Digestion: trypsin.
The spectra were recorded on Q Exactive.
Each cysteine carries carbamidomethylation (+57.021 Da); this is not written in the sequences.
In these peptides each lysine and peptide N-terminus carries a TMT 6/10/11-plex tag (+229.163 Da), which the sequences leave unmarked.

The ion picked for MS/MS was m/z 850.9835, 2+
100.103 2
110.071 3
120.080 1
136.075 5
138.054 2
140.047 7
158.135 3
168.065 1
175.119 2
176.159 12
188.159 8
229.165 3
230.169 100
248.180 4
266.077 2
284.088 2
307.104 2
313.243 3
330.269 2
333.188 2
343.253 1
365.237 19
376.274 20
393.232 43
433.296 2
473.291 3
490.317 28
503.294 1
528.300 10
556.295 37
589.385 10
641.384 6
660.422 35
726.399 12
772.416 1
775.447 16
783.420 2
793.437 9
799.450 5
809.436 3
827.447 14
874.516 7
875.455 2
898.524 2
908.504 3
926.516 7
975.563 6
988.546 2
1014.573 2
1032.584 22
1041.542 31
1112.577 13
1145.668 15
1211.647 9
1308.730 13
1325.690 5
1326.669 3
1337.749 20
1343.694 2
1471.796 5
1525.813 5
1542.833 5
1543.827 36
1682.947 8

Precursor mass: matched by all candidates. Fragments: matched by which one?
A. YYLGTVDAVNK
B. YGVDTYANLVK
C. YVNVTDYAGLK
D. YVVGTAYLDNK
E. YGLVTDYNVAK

Candidate A: YYLGTVDAVNK.

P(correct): 99%
Identified fragments:
230.169: whole tag
393.232: b1
556.295: b2
660.422: y4
1041.542: b7
490.317: y2
1032.584: y8
376.274: y1
365.237: a1
775.447: y5
1145.668: y9
827.447: b5
1308.730: y10
1112.577: b8
726.399: b4
528.300: a2
589.385: y3
1211.647: b9
926.516: b6
874.516: y6
975.563: y7
641.384: a3
136.075: Imm-Y
799.450: a5
1325.690: b10
473.291: y2-17
809.436: b5-18
908.504: b6-18
898.524: a6
1014.573: y8-18